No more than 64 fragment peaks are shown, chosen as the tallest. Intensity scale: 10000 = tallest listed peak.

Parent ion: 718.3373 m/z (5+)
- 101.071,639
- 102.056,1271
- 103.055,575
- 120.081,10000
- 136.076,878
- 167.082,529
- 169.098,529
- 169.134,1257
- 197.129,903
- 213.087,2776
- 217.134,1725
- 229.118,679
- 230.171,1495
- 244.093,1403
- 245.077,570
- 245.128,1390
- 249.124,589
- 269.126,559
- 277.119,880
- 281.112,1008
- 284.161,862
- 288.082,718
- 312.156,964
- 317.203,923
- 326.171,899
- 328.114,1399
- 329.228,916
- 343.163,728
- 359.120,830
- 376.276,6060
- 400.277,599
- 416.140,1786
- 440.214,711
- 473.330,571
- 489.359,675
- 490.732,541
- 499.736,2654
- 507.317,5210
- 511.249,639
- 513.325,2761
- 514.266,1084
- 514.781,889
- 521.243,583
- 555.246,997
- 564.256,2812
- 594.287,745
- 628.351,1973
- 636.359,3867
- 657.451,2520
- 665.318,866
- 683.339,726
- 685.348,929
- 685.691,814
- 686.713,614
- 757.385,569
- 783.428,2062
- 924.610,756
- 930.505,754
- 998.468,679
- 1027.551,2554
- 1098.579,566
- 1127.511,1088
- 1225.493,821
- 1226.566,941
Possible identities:
1) (+229.16)-SPVDES(+79.97)GDEVQDPDVPVENATAPFFEMK(+229.16) (99%)
Modified residues: a TMT 6/10/11-plex tag on the N-terminus, phosphorylation on S6 and a TMT 6/10/11-plex tag on K28
Monoisotopic mass: 3586.6468 Da
Mass error: +0.9 ppm
Share of listed intensity explained: 70%
Bonds covered: 12 of 27
Ion assignments: y1 = 376.276, y2 = 507.317, y3 = 636.359, y4 = 783.428, y5 = 930.505, y6 = 1027.551, y7 = 1098.579, b1 = 317.203, b3 = 513.325, b4 = 628.351, b5 = 757.385, b9 = 1225.493, b8-H3PO4 = 998.468, b9-H3PO4 = 1127.511, b10-H3PO4 = 1226.566, int(AP) = 169.098, int(PV-CO) = 169.134, int(PV) = 197.129, int(DP) = 213.087, int(PF-CO) = 217.134, int(EV) = 229.118, int(QD) = 244.093, int(DE) = 245.077, int(PF) = 245.128, int(FE-CO) = 249.124, int(FE) = 277.119, int(PVD) = 312.156, int(PVE) = 326.171, int(DPD) = 328.114, int(VQD) = 343.163, int(VQDP) = 440.214, int(PVENA) = 511.249, int(PFFE) = 521.243, immonium Q = 101.071, immonium E = 102.056, immonium F = 120.081, cleaved tag = 230.171

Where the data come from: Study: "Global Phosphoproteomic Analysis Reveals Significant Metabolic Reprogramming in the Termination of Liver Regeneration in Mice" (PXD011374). The sample derives from Mus musculus. Experimental condition: material: liver; extract: phosphopeptides (IMAC enrichment). Proteolysis: trypsin. Instrument = Q Exactive Plus; fragmentation = HCD.